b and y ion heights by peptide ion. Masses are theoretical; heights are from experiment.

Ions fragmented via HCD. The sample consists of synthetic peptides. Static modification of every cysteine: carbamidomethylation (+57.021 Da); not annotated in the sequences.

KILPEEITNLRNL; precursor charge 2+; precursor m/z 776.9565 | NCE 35
242.186[7] b2
355.270[23] b3
402.246[3] y3
515.330[4] y4
599.825[17] y10++
629.373[4] y5
656.367[6] y11++
730.421[16] y6
843.505[13] y7
972.547[15] y8
1101.590[11] y9
1198.643[100] y10
1311.727[19] y11
1424.811[4] y12

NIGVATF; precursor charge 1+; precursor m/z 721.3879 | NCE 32
166.086[13] y1
228.134[100] b2
267.134[18] y2
285.156[84] b3
338.171[4] y3
384.224[24] b4
556.309[3] b6

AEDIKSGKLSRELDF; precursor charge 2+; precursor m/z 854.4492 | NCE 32
166.086[2] y1
201.087[17] b2
281.113[3] y2
316.114[100] b3
429.198[10] b4
557.293[3] b5
576.306[3] y10++
593.333[3] b11++
640.354[27] y11++
644.325[10] b6
657.854[8] b12++
679.341[3] y5
696.896[31] y12++
714.396[15] b13++
754.409[19] y13++
766.373[15] y6
771.910[39] b14++
818.931[3] y14++
879.457[19] y7
942.525[3] b9
1007.552[8] y8
1064.573[34] y9
1151.605[78] y10
1279.700[29] y11
1507.812[2] y13

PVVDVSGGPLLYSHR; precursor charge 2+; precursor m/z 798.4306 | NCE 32
175.119[13] y1
197.128[69] b2
296.197[17] b3
312.178[3] y2
399.210[13] y3
411.224[62] b4
443.251[3] y7++
510.292[11] b5
543.788[4] y10++
562.273[18] y4
593.322[2] y11++
597.324[5] b6
650.836[3] y12++
675.357[8] y5
700.370[10] y13++
711.367[2] b8
788.441[3] y6
885.494[20] y7
921.504[2] b10
942.516[19] y8
999.537[46] y9
1086.569[100] y10
1185.637[33] y11
1300.664[54] y12
1399.733[38] y13
1421.742[2] b14
1498.801[3] y14

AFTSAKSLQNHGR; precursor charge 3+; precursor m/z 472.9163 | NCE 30
175.119[3] y1
185.103[2] y3++
219.113[18] b2
232.140[7] y2
320.160[3] b3
369.199[6] y3
406.212[4] y7++
470.260[19] y8++
483.242[13] y4
505.778[17] y9++
549.294[42] y10++
599.818[100] y11++
611.301[11] y5
673.352[9] y12++
724.385[8] y6
811.417[29] y7
939.512[5] y8
1010.549[2] y9